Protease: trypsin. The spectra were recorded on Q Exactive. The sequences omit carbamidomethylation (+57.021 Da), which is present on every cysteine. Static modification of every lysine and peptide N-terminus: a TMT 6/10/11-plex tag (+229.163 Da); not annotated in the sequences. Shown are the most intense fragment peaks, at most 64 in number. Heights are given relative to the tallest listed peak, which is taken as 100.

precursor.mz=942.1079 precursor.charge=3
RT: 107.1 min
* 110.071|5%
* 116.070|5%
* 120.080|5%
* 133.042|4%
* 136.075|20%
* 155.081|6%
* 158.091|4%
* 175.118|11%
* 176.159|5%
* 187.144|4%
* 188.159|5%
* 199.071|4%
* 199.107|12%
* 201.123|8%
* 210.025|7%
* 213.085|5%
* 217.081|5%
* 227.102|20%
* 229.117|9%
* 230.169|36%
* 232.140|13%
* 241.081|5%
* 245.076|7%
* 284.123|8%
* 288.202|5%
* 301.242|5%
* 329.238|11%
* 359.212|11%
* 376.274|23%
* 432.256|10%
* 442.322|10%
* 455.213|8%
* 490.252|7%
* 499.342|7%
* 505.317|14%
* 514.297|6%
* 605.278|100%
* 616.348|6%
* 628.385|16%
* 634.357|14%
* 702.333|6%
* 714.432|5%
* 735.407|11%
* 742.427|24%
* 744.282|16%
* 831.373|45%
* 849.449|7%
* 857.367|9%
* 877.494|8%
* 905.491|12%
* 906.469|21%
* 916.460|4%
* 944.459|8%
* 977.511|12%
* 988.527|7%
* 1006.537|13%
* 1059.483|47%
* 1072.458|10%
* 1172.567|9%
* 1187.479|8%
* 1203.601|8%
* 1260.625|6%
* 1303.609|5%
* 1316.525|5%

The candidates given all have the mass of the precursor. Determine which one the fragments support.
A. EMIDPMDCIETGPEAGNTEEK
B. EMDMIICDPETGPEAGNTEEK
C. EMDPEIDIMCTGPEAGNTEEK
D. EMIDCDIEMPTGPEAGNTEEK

Option C. Matches among the b and y ions: 11 for A, 12 for B, 18 for C and 12 for D.

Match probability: 0.99
What each peak is:
y1: 376.274
y2: 505.317
y3: 634.357
y4: 735.407
y5: 849.449
y6: 906.469
y7: 977.511
y9: 1203.601
y10: 1260.625
b1: 359.212
b2: 490.252
b3: 605.278
b4: 702.333
b5: 831.373
b6: 944.459
b7: 1059.483
b8: 1172.567
b9: 1303.609
y3-H2O: 616.348
a6: 916.460
int GP: 155.081
int PE-CO: 199.107
int ID-CO: 201.123
int DP: 213.085
int PE: 227.102
int ID: 229.117
int GPE: 284.123
int DPEI: 455.213
Imm-C(cam): 133.042
intact tag: 230.169